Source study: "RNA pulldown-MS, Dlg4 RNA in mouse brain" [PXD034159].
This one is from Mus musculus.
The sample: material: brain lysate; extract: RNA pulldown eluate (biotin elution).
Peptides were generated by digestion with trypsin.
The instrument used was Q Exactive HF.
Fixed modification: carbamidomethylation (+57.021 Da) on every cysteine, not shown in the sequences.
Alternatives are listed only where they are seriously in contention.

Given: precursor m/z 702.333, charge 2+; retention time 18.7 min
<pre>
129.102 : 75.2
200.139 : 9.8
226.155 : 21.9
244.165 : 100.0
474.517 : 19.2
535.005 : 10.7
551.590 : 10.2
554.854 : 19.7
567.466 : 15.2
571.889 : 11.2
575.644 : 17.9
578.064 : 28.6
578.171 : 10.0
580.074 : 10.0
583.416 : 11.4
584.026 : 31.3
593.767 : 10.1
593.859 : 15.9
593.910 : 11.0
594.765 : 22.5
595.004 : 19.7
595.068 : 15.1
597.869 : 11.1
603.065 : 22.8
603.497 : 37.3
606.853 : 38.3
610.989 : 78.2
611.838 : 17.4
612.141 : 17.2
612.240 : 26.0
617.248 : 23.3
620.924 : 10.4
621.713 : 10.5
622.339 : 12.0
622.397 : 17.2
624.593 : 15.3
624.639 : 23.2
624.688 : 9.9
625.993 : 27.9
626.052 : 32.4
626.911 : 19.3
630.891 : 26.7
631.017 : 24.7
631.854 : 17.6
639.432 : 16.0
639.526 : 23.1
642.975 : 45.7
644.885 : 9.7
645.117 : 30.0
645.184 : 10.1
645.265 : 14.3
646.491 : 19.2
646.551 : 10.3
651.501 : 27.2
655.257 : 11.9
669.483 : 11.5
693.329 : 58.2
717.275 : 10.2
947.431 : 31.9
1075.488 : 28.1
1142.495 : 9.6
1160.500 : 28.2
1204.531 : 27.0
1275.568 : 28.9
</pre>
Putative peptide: KAEGAGTEEEGTPK
Posterior probability: 0.90
Theoretical neutral mass: 1402.6576 Da
Explained intensity: 29%
Backbone bonds with an ion: 5 of 13
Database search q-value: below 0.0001
From protein: Brain acid soluble protein 1 (Basp1, Q91XV3)
Protein's organism: Mus musculus
Assignments:
y1-H2O 129.102
b2 200.139
y2-H2O 226.155
y2 244.165
y12-H2O++ 593.767
parent-H2O++ 693.329
y9 947.431
y11 1075.488
b12-H2O 1142.495
b12 1160.500
y12 1204.531
y13 1275.568